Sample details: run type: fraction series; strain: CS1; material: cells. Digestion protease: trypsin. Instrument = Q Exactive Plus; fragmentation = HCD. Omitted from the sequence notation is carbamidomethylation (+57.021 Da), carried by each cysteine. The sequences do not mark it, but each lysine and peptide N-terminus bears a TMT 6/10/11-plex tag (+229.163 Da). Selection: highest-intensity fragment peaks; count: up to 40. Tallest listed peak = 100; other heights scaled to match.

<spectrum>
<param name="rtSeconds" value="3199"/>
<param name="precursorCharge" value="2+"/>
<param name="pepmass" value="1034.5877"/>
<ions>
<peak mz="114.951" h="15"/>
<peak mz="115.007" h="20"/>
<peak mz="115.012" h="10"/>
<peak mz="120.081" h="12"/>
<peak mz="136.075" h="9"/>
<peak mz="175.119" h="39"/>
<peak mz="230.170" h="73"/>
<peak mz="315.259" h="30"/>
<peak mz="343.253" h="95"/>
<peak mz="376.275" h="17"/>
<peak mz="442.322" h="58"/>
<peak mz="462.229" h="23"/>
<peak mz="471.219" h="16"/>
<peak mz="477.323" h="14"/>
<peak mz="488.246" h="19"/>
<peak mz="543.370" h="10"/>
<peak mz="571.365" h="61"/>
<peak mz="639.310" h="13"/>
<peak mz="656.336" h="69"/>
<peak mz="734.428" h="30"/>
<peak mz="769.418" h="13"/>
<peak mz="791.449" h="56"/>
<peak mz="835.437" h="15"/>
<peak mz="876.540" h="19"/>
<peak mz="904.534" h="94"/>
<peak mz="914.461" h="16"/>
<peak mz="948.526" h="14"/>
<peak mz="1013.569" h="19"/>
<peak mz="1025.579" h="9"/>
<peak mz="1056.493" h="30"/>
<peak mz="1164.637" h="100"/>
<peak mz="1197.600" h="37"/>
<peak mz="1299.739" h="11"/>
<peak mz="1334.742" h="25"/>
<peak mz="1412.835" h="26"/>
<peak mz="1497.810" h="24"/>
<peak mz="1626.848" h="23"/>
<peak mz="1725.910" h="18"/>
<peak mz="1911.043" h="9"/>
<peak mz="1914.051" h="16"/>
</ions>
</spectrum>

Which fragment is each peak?
ion	m/z
y1	175.12
y4	488.25
y6	656.34
y7	769.42
y11	1164.64
y13	1334.74
y14	1497.81
y15	1626.85
y16	1725.91
b1	343.25
b2	442.32
b3	571.37
b4	734.43
b5	791.45
b6	904.53
b10	1299.74
b11	1412.84
y4-NH3	471.22
y6-NH3	639.31
a1	315.26
a3	543.37
a6	876.54
p-H2O^2	1025.58
imm(Y)	136.08
cleaved tag	230.17

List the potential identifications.
LVEYGIPANLLPAPSER
Assignment confidence: secure